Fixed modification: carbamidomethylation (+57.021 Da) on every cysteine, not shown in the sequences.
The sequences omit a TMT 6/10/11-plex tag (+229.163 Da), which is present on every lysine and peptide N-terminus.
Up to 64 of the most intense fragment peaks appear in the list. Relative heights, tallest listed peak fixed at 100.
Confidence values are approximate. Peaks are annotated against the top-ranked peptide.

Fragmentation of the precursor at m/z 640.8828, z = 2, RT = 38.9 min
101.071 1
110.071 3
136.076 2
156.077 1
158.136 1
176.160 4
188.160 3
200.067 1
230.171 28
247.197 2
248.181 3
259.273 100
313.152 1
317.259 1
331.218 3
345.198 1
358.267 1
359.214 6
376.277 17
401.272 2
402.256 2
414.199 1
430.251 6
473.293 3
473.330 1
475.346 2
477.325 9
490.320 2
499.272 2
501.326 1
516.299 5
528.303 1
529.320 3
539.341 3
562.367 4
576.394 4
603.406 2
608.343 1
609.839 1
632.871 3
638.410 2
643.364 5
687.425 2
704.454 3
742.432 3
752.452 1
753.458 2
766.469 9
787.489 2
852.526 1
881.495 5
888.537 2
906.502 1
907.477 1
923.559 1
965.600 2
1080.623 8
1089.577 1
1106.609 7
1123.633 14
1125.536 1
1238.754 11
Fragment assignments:
136.076	Y immonium
230.171	whole tag
331.218	a1
358.267	y1-H2O
359.214	b1
376.277	y1
402.256	a2
430.251	b2
501.326	a3
529.320	b3
539.341	y2
638.410	y3
643.364	b4
742.432	b5
752.452	y4
Proposed sequence: EAVNVYK (prob. 0.99)
Theoretical neutral mass: 1279.7542 Da
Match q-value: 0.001
Source protein: Sulfate adenylyltransferase (sat, O34764)
Protein positions: 119-125
Protein's organism: Bacillus subtilis
Residues the ladder does not order: none

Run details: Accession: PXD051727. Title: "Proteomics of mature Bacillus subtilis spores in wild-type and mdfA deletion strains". The biological material was derived from Bacillus subtilis PY79. Recorded for this sample: strain: PY79; material: mature spores; extract: high pH reversed-phase peptide fraction; fraction: 3. enzyme=trypsin. The mass spectrometer was Orbitrap Fusion.